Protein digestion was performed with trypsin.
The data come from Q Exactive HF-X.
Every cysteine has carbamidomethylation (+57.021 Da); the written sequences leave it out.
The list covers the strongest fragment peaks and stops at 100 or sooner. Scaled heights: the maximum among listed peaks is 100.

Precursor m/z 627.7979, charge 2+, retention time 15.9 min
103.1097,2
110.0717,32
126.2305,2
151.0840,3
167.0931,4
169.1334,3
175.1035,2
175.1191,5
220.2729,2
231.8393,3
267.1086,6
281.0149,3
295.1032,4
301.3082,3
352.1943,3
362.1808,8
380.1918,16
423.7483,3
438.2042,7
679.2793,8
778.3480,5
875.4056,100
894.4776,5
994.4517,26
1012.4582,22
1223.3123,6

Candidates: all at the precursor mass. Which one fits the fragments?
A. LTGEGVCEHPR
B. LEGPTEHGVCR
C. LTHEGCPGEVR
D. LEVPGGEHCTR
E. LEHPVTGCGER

The answer is E, LEHPVTGCGER. Matched b and y fragment ions: 1 for A, 2 for B, 2 for C, 2 for D and 7 for E.

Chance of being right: 99%
Peak identities:
  110.0717 Imm-H
  175.1191 y_1
  267.1086 int EH
  352.1943 a_3
  362.1808 b_3-18
  380.1918 b_3
  438.2042 y_8^2
  679.2793 y_6
  778.3480 y_7
  875.4056 y_8
  994.4517 y_9-18
  1012.4582 y_9